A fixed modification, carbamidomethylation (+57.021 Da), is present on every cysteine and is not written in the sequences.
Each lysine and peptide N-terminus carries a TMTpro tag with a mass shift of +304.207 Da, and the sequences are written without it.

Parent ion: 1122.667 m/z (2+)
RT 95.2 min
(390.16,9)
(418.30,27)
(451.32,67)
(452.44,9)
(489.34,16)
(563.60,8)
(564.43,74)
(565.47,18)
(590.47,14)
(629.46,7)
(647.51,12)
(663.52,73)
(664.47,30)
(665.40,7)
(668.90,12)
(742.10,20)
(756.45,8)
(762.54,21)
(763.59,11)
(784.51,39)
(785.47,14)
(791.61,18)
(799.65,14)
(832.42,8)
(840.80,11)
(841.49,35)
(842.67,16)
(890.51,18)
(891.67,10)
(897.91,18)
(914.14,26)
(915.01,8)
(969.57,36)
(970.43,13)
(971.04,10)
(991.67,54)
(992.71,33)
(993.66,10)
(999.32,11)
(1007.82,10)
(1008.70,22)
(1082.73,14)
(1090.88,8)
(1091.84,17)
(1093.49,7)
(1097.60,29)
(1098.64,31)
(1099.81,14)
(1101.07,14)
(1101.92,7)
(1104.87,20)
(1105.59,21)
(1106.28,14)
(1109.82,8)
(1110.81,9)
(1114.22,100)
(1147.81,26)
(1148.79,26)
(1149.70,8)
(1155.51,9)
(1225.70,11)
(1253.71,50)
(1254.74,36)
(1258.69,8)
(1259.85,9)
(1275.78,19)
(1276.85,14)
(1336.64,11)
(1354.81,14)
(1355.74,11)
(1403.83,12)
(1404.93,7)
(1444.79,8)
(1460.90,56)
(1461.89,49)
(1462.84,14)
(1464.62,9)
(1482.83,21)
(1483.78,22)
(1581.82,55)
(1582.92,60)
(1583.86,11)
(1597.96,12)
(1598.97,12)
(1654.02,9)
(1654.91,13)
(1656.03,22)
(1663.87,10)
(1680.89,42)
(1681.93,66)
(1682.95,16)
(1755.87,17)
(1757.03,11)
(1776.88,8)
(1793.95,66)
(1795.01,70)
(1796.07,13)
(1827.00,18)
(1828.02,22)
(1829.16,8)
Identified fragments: 418.30 -> b1; 451.32 -> y1; 452.44 -> y1 iso1; 489.34 -> b2; 564.43 -> y2; 565.47 -> y2 iso1; 590.47 -> b3; 647.51 -> b4; 663.52 -> y3; 664.47 -> y3 iso1; 742.10 -> b12²⁺; 756.45 -> a5; 762.54 -> y4; 763.59 -> y4 iso1; 784.51 -> b5; 785.47 -> b5 iso1; 791.61 -> b13²⁺; 799.65 -> y12²⁺; 841.49 -> b6; 842.67 -> b6 iso1; 890.51 -> y5; 891.67 -> y5 iso1; 914.14 -> y15²⁺; 969.57 -> b7; 970.43 -> b7 iso1; 991.67 -> y6; 992.71 -> y6 iso1; 1090.88 -> y7; 1097.60 -> b8; 1147.81 -> y8; 1225.70 -> a10; 1253.71 -> b10; 1254.74 -> b10 iso1; 1275.78 -> y9; 1276.85 -> y9 iso1; 1336.64 -> b11-H2O; 1354.81 -> b11; 1355.74 -> b11 iso1; 1403.83 -> y10; 1404.93 -> y10 iso1; 1460.90 -> y11; 1461.89 -> y11 iso1; 1482.83 -> b12; 1483.78 -> b12 iso1; 1581.82 -> b13; 1582.92 -> b13 iso1; 1597.96 -> y12; 1598.97 -> y12 iso1; 1654.91 -> y13; 1663.87 -> b14-NH3; 1680.89 -> b14; 1755.87 -> y14; 1757.03 -> y14 iso1; 1776.88 -> b15-NH3; 1793.95 -> b15; 1795.01 -> b15 iso1; 1827.00 -> y15; 1828.02 -> y15 iso1
Possible peptides: {"IATGHGQQGVTQVVLK": 0.99}
Intensity explained: 70%
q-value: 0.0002
Organism: Homo sapiens

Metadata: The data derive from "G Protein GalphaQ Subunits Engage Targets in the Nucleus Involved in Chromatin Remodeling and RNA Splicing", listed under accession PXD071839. Sample origin: Homo sapiens. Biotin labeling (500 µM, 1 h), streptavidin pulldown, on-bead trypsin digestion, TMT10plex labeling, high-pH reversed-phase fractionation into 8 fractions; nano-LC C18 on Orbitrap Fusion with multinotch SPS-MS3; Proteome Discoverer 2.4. Sample conditions: strain: HEK293A; material: cells; extract: streptavidin pulldown of biotinylated proteins; multiplexed conditions: Galphaq(Q209L)-TurboID, Galphaq(wild type)-TurboID, TurboID-CaaX control. The proteins underwent trypsin digestion. Fragmentation by CID; spectra measured on Orbitrap Fusion. Fragments were measured at unit resolution, so match them within 0.5 m/z.